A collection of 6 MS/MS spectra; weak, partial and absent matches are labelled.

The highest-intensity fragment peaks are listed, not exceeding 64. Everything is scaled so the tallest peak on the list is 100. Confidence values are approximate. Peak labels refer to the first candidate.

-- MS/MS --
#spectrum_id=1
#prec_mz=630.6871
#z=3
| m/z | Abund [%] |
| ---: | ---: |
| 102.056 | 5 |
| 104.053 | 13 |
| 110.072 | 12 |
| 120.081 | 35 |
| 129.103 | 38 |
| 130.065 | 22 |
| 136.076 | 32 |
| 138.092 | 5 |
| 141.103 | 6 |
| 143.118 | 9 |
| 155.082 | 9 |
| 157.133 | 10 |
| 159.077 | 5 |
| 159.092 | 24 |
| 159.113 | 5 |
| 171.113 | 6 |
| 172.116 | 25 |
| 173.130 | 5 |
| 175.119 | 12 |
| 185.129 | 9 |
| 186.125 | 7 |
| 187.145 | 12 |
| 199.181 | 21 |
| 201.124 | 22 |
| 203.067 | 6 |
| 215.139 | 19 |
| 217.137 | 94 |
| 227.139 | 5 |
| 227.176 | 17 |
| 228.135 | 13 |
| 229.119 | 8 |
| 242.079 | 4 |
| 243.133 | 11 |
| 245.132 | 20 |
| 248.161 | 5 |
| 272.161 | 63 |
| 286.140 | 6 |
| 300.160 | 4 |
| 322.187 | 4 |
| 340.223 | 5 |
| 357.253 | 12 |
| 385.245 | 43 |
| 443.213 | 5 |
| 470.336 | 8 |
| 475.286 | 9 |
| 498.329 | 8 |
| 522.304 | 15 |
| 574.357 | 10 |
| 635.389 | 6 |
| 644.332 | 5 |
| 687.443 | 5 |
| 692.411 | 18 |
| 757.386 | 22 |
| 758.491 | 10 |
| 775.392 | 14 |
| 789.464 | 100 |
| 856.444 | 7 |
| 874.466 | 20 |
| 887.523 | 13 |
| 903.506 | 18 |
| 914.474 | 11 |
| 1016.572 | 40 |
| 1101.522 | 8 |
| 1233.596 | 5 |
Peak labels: 120.081 imm. F, 175.119 y1, 300.160 b6-H2O++, 322.187 y2, 522.304 y4, 635.389 y5, 692.411 y6, 757.386 b8-H2O, 775.392 b8, 789.464 y7, 856.444 b9-H2O, 874.466 b9, 903.506 y8
Best hit: KTASQTASVLNPGLSLFR (prob. 0.99)
PTMs: none; Molecular formula: C83H140N24O26; Explained intensity: 26%; Cleavages seen: 9 of 17; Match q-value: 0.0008; Order taken from the database: K1-S8, S15-L16

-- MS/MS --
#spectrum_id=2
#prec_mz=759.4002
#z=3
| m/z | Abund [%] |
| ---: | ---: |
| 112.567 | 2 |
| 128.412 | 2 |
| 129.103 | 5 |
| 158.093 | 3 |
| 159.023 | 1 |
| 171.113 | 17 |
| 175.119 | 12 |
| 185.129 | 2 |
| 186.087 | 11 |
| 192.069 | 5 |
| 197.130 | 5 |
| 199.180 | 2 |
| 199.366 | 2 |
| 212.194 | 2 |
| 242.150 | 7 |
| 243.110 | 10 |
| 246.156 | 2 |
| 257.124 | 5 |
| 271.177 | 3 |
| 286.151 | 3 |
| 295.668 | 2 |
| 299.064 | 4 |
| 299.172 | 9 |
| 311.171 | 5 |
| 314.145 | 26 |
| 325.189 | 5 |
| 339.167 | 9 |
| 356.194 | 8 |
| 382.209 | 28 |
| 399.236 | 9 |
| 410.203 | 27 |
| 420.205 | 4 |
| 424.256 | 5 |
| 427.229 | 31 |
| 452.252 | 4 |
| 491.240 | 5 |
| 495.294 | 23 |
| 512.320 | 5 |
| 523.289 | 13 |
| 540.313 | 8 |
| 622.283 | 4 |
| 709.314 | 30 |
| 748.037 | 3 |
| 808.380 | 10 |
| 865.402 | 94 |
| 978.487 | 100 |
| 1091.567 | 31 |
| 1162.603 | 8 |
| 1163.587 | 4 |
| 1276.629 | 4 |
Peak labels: no assignments
Best hit: none found

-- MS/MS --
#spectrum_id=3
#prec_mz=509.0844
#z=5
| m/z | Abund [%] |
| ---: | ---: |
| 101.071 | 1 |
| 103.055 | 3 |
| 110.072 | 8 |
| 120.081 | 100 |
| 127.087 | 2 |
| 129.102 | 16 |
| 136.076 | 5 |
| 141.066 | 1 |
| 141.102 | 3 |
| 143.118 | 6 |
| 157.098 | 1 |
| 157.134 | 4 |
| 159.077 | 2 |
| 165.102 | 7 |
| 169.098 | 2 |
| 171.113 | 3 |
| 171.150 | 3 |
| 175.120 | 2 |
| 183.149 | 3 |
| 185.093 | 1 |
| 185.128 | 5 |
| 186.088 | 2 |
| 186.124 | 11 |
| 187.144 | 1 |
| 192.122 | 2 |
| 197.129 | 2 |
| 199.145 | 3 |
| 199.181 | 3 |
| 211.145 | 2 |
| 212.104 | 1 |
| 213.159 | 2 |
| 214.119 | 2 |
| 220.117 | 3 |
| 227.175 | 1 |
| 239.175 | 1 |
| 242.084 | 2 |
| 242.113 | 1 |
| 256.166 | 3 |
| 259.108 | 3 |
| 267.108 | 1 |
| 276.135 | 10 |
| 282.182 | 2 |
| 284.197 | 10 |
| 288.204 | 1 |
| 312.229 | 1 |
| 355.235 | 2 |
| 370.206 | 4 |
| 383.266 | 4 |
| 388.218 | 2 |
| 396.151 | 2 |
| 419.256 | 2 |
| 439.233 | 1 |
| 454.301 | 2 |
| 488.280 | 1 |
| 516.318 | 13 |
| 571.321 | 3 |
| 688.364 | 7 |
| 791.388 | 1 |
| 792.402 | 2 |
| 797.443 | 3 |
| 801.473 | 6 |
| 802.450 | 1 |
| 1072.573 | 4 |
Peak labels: 101.071 imm. Q, 110.072 imm. H, 120.081 imm. F, 129.102 y1-H2O, 141.066 int(TG-H2O), 143.118 int(GL-CO), 157.098 int(VG), 157.134 int(LA-CO), 159.077 int(TG), 171.113 int(GL), 183.149 int(PI-CO), 185.093 int(PS), 185.128 int(LA), 186.088 int(GGA), 186.124 int(GK), 199.181 int(LI-CO), 211.145 int(PI), 213.159 int(LV), 214.119 int(VGG), 227.175 int(LI), 242.113 int(PSG), 259.108 b2-NH3, 276.135 b2, 282.182 int(PIA), 284.197 int(ALV), 370.206 int(QLAG), 419.256 y4, 516.318 y5, 688.364 y7, 791.388 b7, 1072.573 b10
Best hit: FQLAGHHPIALVGGATGLIGDPSGKK (prob. 0.60)

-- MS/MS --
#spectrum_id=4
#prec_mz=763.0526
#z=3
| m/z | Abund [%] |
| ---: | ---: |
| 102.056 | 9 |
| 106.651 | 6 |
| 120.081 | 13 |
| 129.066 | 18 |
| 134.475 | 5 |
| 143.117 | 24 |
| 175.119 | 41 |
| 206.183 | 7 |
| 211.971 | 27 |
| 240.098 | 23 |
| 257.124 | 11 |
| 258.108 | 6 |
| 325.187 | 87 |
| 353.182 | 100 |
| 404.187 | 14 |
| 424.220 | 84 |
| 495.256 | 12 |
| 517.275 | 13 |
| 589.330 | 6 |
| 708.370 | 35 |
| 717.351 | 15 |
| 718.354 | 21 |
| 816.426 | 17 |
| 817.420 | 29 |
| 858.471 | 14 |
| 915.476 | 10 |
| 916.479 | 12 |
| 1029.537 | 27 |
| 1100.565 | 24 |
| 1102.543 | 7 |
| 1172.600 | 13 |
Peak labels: no assignments
Best hit: no peptide assigned

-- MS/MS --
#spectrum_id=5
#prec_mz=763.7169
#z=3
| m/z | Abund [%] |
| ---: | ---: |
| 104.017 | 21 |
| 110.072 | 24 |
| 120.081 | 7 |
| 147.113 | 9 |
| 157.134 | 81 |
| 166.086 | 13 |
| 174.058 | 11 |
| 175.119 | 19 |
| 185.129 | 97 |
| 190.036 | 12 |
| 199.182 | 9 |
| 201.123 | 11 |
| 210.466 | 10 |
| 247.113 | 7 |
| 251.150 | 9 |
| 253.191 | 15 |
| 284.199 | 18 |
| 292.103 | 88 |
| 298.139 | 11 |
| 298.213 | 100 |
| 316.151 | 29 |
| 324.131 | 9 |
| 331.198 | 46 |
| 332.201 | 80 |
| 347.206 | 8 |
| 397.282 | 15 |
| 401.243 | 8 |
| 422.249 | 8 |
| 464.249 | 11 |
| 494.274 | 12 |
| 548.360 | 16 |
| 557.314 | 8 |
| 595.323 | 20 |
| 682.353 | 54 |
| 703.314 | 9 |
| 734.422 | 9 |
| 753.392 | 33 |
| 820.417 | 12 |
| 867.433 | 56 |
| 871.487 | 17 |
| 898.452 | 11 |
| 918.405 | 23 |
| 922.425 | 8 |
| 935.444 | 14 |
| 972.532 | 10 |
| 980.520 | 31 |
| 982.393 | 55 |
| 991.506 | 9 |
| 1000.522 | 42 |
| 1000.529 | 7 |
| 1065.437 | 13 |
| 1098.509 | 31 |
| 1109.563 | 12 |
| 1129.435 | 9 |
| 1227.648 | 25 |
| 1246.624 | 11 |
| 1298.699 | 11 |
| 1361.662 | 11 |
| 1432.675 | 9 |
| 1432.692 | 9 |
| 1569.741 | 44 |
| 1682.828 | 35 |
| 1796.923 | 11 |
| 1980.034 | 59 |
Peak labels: no assignments
Best hit: none found

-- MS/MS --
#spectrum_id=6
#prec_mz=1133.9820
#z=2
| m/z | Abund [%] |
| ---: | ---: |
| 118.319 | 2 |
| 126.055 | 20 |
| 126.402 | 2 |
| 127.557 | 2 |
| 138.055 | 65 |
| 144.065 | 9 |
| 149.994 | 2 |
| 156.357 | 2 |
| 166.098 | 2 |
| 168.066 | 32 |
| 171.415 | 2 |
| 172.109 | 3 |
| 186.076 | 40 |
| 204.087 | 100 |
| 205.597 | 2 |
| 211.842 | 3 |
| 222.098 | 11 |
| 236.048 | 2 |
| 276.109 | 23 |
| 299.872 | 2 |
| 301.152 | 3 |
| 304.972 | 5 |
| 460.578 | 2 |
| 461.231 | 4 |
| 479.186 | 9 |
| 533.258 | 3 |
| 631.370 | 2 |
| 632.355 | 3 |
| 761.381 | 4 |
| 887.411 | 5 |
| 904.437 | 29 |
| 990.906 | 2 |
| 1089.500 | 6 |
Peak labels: no assignments
Best hit: unknown

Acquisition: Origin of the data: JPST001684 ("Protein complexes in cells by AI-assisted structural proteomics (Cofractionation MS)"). The sample material stems from Bacillus subtilis subsp. subtilis str. 168. Cleaved with trypsin. Spectrometer: Q Exactive.